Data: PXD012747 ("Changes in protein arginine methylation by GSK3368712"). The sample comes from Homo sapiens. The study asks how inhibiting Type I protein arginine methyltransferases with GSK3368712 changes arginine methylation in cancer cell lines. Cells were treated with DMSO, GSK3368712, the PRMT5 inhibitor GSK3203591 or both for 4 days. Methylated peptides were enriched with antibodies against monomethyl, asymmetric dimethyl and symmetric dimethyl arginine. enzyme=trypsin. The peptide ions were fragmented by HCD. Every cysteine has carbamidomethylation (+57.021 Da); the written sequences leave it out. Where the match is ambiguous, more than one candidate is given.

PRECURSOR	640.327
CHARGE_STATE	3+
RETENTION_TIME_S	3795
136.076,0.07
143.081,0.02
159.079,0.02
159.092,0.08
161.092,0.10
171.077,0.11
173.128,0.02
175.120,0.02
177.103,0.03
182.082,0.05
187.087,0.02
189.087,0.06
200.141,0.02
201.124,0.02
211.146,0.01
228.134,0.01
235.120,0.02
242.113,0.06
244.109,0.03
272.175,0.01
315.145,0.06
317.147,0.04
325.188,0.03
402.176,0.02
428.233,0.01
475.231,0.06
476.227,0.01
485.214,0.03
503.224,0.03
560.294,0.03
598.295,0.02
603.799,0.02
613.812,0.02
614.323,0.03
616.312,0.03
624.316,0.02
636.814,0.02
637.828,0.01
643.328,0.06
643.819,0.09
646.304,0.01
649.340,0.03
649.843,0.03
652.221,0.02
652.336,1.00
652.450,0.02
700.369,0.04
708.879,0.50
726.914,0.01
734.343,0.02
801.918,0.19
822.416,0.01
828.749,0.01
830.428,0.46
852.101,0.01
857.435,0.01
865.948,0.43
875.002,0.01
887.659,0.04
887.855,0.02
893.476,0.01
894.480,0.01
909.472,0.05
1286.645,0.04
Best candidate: TSAGWLPSFGR(me)VWNNGR
Conf.: 0.99
Other possibilities: none close
Calculated monoisotopic mass: 1917.9598 Da
Backbone bonds with an ion: 9 of 16
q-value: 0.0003
Protein match: Centrosomal AT-AC splicing factor (CENATAC, Q86UT8)
Position in protein: 292-308
Taxon: Homo sapiens
Measured neutral mass: 1917.959 Da
What each peak is:
- 159.092: W immonium
- 161.092: a2+
- 171.077: b2-H2O+
- 175.120: y1+
- 189.087: b2+
- 211.146: internal LP
- 242.113: b3-H2O+
- 244.109: internal GW
- 315.145: y5-NH3++
- 317.147: b4+
- 402.176: internal SAGW
- 428.233: internal AGWL
- 475.231: a5+
- 485.214: b5-H2O+
- 503.224: b5+
- 560.294: y9++
- 598.295: b6-H2O+
- 616.312: b6+
- 643.328: y11-H2O++
- 643.819: y11-NH3++
- 646.304: y5+
- 652.336: y11++
- 700.369: y12-NH3++
- 708.879: y12++
- 801.918: y13++
- 830.428: y14++
- 857.435: y15-NH3++
- 865.948: y15++
- 909.472: y16++
- 1286.645: y11-NH3+